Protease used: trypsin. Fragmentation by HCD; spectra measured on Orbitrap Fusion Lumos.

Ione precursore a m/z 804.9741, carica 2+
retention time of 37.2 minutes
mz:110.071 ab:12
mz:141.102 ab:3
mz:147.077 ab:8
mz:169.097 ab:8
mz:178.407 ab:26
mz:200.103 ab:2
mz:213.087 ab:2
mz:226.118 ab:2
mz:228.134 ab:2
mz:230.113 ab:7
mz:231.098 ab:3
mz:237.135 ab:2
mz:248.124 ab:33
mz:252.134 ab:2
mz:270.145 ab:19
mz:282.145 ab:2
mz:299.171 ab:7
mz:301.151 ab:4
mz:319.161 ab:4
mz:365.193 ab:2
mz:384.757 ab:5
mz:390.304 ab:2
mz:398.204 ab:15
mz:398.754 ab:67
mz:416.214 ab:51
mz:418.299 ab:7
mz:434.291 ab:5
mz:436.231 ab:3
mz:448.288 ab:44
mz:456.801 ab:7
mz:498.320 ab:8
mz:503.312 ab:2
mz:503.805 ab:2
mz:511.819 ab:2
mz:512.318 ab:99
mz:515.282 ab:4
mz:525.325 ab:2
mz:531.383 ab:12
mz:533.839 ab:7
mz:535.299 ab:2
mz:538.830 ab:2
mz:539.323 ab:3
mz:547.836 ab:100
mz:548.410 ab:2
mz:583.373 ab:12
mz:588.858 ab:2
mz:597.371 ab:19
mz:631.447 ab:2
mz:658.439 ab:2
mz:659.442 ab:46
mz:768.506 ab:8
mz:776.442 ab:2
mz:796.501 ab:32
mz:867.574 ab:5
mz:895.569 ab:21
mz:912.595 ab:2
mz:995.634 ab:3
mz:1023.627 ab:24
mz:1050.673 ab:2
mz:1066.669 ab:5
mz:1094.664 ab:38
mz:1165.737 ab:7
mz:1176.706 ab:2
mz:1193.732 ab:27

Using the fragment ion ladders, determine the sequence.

The neutral mass is 1607.934 Da for the 2+ precursor at m/z 804.9741.

y series from the C-terminal end, starting value H2O + H+ (19.018):
y1 147.077: +128.059 = Q
y2 248.124: +101.047 = T
y3 319.161: +71.037 = A
y4 416.214: +97.053 = P
y5 515.282: +99.068 = V
From: last y ion; to: whole peptide (MH+); difference: 1093.66 = a gap that this step does not resolve

b ladder, read from the N-terminal end, beginning with a proton (1.007):
b1 418.299: +417.292 = L/I with the terminal +304.21
b2 531.383: +113.084 = L/I
b3 659.442: +128.059 = Q
b4 796.501: +137.059 = H
b5 895.569: +99.068 = V
b6 1023.627: +128.058 = Q
b7 1094.664: +71.037 = A
b8 1193.732: +99.068 = V

The assignment is (+304.21)-LLQHVQAVPATQ, and calculation gives its mass as 1607.932 Da. Caveat: nothing in these steps tells L from I.

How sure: 99%
Ion assignments: 547.84 is b7 2+, 512.32 is b6 2+, 416.21 is y4, 659.44 is b3, 1094.66 is b7, 248.12 is y2, 796.50 is b4, 1193.73 is b8, 1023.63 is b6, 895.57 is b5, 270.15 is int(PAT), 597.37 is b8 2+, 398.20 is y4-H2O, 531.38 is b2, 110.07 is imm(H), 768.51 is a4, 147.08 is y1, 169.10 is int(PA), 418.30 is b1, 1165.74 is a8, 299.17 is int(VQA), 230.11 is y2-H2O, 1066.67 is a7, 867.57 is a5, 319.16 is y3, 301.15 is y3-H2O, 515.28 is y5, 141.10 is int(PA-CO), 231.10 is y2-NH3, 539.32 is b7-NH3 2+, 995.63 is a6, 436.23 is int(HVQA), 631.45 is a3, 390.30 is a1, 252.13 is int(PAT-H2O), 228.13 is int(VQ), 200.10 is int(QA), 538.83 is b7-H2O 2+, 503.31 is b6-H2O 2+, 365.19 is int(QHV), 588.86 is b8-NH3 2+, 1176.71 is b8-NH3, 237.14 is int(HV), 503.81 is b6-NH3 2+